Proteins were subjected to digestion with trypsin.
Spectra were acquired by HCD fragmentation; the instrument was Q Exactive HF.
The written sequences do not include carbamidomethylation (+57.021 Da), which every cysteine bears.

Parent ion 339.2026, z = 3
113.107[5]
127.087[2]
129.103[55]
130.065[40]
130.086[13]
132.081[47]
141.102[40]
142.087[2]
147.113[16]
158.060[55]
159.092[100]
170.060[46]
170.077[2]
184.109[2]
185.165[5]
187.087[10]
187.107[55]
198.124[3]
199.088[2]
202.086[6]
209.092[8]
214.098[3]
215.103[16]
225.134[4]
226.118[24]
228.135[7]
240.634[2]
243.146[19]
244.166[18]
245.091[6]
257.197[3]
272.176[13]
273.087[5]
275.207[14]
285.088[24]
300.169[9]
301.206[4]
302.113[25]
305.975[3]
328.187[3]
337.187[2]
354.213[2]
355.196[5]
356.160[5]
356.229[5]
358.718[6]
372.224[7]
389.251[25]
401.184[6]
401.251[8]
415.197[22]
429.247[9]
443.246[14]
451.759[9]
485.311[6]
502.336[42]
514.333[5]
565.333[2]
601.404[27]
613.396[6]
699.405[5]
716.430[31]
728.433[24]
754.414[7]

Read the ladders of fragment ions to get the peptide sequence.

The precursor appears at m/z 339.2026 with charge 3+; its neutral mass is 1014.586 Da.

y series, C-terminal end first, starting from the mass of water plus a proton (19.018):
y1 147.113: +128.095 = K
y2 275.207: +128.094 = K
y3 389.251: +114.044 = N
y4 502.336: +113.085 = L/I
y5 601.404: +99.068 = V
y6 716.430: +115.026 = D
From the final y ion to the full peptide (MH+): 299.16 = a mass that would fit L/I + W

b series, reading in from the N-terminus, initial value a proton (1.007):
b2 300.169: +299.162 = a mass that would fit L/I + W
b3 415.197: +115.028 = D

Together the steps give <299.162>DVLNKK, with each open stretch written as its mass. Any L could be I.

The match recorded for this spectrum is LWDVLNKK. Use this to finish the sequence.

299.162 Da is LW, whose residues add up to 299.163.
Whole peptide: calculated 1014.586 Da, measured 1014.586.

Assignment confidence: 99%
Interpreted peaks:
147.113: y1
275.207: y2
389.251: y3
502.336: y4
601.404: y5
301.206: y5++
716.430: y6
358.718: y6++
451.759: y7++
300.169: b2
415.197: b3
129.103: y1-H2O
130.086: y1-NH3
257.197: y2-H2O
372.224: y3-NH3
485.311: y4-NH3
699.405: y6-NH3
443.246: y7-NH3++
272.176: a2
328.187: internal-DVL
356.229: internal-LNK
401.184: internal-WDV
159.092: imm(W)